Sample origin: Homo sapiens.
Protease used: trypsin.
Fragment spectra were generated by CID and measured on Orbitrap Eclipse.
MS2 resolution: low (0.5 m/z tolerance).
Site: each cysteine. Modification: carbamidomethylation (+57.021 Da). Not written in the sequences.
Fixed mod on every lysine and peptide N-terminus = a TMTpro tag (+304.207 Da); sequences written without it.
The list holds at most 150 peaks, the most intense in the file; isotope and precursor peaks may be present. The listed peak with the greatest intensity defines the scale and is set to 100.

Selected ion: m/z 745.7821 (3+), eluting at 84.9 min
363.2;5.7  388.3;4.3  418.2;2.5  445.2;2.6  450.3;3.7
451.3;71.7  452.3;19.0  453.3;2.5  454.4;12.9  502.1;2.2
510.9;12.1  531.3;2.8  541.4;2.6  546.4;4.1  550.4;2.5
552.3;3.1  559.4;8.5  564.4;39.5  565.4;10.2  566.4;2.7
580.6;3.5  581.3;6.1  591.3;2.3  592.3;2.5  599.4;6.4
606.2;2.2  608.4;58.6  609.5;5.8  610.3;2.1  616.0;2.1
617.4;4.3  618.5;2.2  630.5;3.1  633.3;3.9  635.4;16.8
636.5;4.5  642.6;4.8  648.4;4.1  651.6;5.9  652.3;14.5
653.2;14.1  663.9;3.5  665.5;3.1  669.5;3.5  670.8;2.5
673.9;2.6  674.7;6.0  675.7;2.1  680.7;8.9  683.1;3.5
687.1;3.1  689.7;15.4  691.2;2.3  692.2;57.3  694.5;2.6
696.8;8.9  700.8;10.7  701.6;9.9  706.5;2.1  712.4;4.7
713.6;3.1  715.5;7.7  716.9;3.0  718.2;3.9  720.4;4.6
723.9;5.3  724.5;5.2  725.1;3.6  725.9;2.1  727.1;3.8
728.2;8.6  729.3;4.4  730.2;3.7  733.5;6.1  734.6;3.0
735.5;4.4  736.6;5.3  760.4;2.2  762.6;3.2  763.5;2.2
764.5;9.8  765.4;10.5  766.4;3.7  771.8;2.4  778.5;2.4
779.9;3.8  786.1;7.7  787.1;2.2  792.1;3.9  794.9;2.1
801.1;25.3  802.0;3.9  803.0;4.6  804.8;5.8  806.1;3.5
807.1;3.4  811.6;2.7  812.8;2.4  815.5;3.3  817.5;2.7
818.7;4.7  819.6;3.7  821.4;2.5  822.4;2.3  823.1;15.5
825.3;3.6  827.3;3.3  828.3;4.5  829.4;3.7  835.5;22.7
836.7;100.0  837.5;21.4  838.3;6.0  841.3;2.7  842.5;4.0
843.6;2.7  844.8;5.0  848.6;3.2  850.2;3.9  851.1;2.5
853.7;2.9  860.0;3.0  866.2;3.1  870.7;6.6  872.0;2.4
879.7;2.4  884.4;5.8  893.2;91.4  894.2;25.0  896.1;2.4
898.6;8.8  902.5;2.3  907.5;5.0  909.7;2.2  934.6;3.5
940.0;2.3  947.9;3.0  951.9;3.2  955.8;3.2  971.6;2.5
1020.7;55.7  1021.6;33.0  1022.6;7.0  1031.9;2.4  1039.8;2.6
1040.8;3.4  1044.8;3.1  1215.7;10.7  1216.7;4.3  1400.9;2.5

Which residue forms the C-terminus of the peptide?
K = lysine.

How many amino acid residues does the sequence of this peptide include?
Residue count: 15.

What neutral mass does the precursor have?
The calculation (m/z − 1.00728) × 3 returns 2234.324 Da.

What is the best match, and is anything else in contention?
LLTQM(ox)LPPSVAEALK
Match confidence: 0.99
Next best: none found

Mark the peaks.
451.3 -> y1 | 452.3 -> y1 iso1 | 454.4 -> b5^2 | 510.9 -> b6^2 | 531.3 -> b2 | 559.4 -> b7^2 | 564.4 -> y2 | 565.4 -> y2 iso1 | 608.4 -> y9^2 | 635.4 -> y3 | 636.5 -> y3 iso1 | 692.2 -> b10-H2O^2 | 700.8 -> b10^2 | 760.4 -> b4 | 764.5 -> y4 | 801.1 -> b12^2 | 835.5 -> y5 | 836.7 -> b13^2 | 893.2 -> b14^2 | 907.5 -> b5 | 934.6 -> y6 | 1020.7 -> b6 | 1215.7 -> y9 | 1216.7 -> y9 iso1 | 1400.9 -> b10

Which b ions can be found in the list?
b2, b4, b5, b6, b7, b10, b12, b13 and b14.

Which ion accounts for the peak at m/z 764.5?
mz=764.5; ion=y4; description=the last 4 residues (EALK), charge 1+

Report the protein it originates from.
Retinal guanylyl cyclase 1 (GUCY2D, Q02846), residues 852 to 866.

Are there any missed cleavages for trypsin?
Count: 0.